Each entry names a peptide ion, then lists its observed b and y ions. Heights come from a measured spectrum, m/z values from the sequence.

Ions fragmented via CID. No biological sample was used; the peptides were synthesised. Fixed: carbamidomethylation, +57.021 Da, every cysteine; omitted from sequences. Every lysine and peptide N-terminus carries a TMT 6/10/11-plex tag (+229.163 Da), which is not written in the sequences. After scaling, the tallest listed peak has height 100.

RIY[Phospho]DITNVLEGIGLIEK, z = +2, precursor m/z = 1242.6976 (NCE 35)
376.276 36 y1
386.271 7 b1
499.355 2 b2
505.318 25 y2
544.332 2 y8++
600.874 5 y9++
618.402 20 y3
642.831 10 b8++
650.408 1 y10++
699.373 4 b9++
707.429 1 y11++
731.486 11 y4
742.385 9 b3
763.895 3 b10++
788.508 65 y5
792.405 7 b11++
814.495 11 y13++
848.947 11 b12++
857.412 77 b4
872.009 3 y14++
877.458 7 b13++
901.592 19 y6
934.000 15 b14++
958.613 100 y7
970.496 22 b5
990.542 8 b15++
993.524 7 y15++
1050.066 13 y16++
1055.063 14 b16++
1071.544 11 b6
1087.656 73 y8
1185.587 71 b7
1200.740 74 y9
1284.655 29 b8
1299.808 23 y10
1397.739 26 b9
1413.851 18 y11
1514.899 22 y12
1526.782 54 b10
1583.803 8 b11
1627.983 55 y13
1696.887 33 b12
1743.010 2 y14
1753.909 7 b13
1866.993 12 b14
1980.077 17 b15
1986.040 4 y15

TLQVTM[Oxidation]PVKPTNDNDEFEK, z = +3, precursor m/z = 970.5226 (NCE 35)
376.276 33 y1
572.361 33 b3
897.967 33 y11++
919.512 67 b6
996.028 67 y13++
1010.499 67 y6
1065.069 67 b15++
1120.069 33 y15++
1129.591 17 b16++
1169.604 17 y16++
1267.646 17 b18++
1340.617 17 y9
1437.670 100 y10

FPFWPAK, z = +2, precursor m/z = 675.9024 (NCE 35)
365.726 3 y4++
376.276 15 y1
377.239 60 b1
447.313 3 y2
474.291 3 b2
487.787 3 y6++
544.366 74 y3
621.360 12 b3
730.445 14 y4
807.439 31 b4
877.513 4 y5
974.566 100 y6
975.529 63 b6

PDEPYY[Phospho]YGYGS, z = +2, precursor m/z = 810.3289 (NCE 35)
326.135 4 y3
327.223 1 b1
383.156 6 y4
442.250 5 b2
546.219 12 y5
571.292 13 b3
668.345 4 b4
789.249 31 y6
831.409 12 b5
1049.365 14 y8
1074.438 27 b6
1178.408 3 y9
1237.502 38 b7
1293.435 5 y10
1294.523 100 b8
1457.586 12 b9

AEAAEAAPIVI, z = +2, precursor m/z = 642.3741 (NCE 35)
231.170 5 y2
344.254 5 y3
441.307 45 y4
501.287 3 b3
512.344 8 y5
572.324 18 b4
701.367 3 b5
772.404 11 b6
843.441 100 b7
1053.578 13 b9

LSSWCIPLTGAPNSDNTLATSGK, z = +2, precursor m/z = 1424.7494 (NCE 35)
430.286 6 b2
433.297 2 y2
517.318 5 b3
520.329 5 y3
621.377 12 y4
668.849 4 y11++
692.414 18 y5
703.398 21 b4
717.375 6 y12++
805.498 5 y6
863.428 76 b5
888.470 2 y16++
906.546 7 y7
936.997 7 y17++
976.512 100 b6
1020.589 41 y8
1073.565 8 b7
1135.616 7 y9
1166.594 3 y20++
1186.649 27 b8
1222.648 7 y10
1253.626 2 y22++
1287.697 41 b9
1336.691 3 y11
1344.718 20 b10
1433.743 25 y12
1504.781 15 y13
1512.808 1 b12
1561.802 31 y14
1626.851 4 b13
1662.850 20 y15
1828.910 24 b15
1872.986 92 y17
1942.953 8 b16
1986.071 8 y18

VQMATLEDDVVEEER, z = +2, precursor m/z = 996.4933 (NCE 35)
304.162 8 y2
329.239 14 b1
433.204 10 y3
457.297 28 b2
562.247 5 y4
588.338 24 b3
659.375 28 b4
661.315 8 y5
667.310 2 y11++
760.422 100 b5
832.378 2 y14++
873.507 18 b6
875.411 69 y7
990.437 1 y8
1002.549 14 b7
1117.576 53 b8
1119.480 21 y9
1232.564 6 y10
1232.603 76 b9
1331.671 17 b10
1333.612 27 y11
1404.649 27 y12
1430.740 15 b11
1535.689 19 y13
1559.782 15 b12
1663.748 20 y14
1688.825 16 b13
1817.868 15 b14

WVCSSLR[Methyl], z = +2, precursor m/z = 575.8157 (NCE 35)
189.135 58 y1
302.219 9 y2
389.251 19 y3
416.250 100 b1
476.283 13 y4
515.318 62 b2
636.313 37 y5
675.349 22 b3
735.382 82 y6
762.381 17 b4
849.413 45 b5
962.497 32 b6

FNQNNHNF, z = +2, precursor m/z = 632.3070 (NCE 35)
280.129 5 y2
377.239 3 b1
387.170 1 y6++
417.188 9 y3
444.191 2 y7++
491.282 5 b2
492.746 51 b6++
531.231 5 y4
549.768 100 b7++
619.340 5 b3
645.274 1 y5
733.383 9 b4
773.333 1 y6
847.426 31 b5
887.375 3 y7
984.485 14 b6

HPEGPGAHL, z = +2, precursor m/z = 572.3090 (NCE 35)
269.161 19 y2
340.198 2 y3
340.672 1 y7++
367.229 37 b1
397.219 2 y4
402.714 10 b6++
438.232 17 b7++
464.282 1 b2
494.272 12 y5
506.762 100 b8++
551.294 30 y6
593.324 31 b3
650.346 13 b4
680.336 1 y7
777.389 46 y8
804.420 8 b6
875.457 79 b7